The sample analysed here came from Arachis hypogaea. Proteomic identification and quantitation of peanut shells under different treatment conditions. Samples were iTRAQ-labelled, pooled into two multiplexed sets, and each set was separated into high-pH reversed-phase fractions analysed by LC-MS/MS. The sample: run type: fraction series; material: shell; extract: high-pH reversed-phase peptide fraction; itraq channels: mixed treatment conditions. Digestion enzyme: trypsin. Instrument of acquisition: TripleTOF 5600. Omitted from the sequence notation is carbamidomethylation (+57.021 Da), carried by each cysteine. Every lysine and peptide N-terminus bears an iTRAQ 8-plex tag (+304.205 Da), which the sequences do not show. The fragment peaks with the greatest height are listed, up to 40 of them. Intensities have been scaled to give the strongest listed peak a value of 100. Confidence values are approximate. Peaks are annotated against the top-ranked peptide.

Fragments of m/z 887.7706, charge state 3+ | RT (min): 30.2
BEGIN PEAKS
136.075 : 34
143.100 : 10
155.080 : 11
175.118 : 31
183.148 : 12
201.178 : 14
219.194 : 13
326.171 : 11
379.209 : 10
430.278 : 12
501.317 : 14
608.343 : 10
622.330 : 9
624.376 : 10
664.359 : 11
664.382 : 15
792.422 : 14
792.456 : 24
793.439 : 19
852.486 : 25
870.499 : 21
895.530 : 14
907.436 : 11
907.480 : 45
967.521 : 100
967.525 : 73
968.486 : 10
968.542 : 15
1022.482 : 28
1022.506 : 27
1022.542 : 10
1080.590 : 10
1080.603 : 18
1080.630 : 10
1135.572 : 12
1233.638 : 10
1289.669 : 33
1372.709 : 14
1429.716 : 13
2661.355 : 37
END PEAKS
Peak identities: {"y1+": 175.118, "y4+": 430.278, "y5+": 501.317, "y6+": 664.382, "y7+": 792.422, "y8+": 907.480, "y9+": 1022.482, "y10+": 1135.572, "y12+": 1289.669, "b2+": 624.376, "b4+": 852.486, "b5+": 967.521, "b6+": 1080.603, "b7++": 622.330, "b8+": 1372.709, "b9+": 1429.716, "prec+": 2661.355, "int. PLD": 326.171, "imm. Y": 136.075}
ID: YRVEN(+0.98)LYEGPLDDQYAAAIR
Estimated probability: 99%
Mods: deamidation on N5 | Elemental formula: C112[13C]7H181N30[15N]O38 | Backbone bonds with an ion: 15 of 19 | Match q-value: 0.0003 | Measured neutral mass: 2660.290 Da